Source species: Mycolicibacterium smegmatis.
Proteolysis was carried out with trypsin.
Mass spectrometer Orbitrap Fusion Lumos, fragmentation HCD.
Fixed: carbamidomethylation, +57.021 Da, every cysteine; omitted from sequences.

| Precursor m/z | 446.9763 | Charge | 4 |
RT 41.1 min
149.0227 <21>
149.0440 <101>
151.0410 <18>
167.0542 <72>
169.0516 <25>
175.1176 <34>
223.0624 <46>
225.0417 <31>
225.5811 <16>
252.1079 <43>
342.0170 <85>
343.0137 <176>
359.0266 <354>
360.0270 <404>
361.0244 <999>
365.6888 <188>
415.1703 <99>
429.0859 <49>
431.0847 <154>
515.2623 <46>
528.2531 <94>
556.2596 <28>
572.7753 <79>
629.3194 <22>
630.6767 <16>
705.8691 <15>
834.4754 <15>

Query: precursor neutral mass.
A neutral mass of 1783.876 Da follows from (m/z − 1.00728) × 4.

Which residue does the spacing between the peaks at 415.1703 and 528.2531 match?
The two peaks differ by 113.0828; this matches leucine or isoleucine (L/I), residue mass 113.0841.

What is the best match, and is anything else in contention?
* HNYLLDAIDHRFDR	99%

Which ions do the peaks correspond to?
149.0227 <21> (none)
149.0440 <101> (none)
151.0410 <18> (none)
167.0542 <72> (none)
169.0516 <25> (none)
175.1176 <34> (y1)
223.0624 <46> (none)
225.0417 <31> (none)
225.5811 <16> (none)
252.1079 <43> (b2)
342.0170 <85> (none)
343.0137 <176> (none)
359.0266 <354> (none)
360.0270 <404> (none)
361.0244 <999> (none)
365.6888 <188> (y5++)
415.1703 <99> (b3)
429.0859 <49> (none)
431.0847 <154> (none)
515.2623 <46> (y8++)
528.2531 <94> (b4)
556.2596 <28> (none)
572.7753 <79> (y9++)
629.3194 <22> (y10++)
630.6767 <16> (none)
705.8691 <15> (none)
834.4754 <15> (none)

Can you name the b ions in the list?
b2, b3 and b4.

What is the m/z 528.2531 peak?
m/z 528.2531 is assigned as b4, that is, the first 4 residues (HNYL), charge 1+.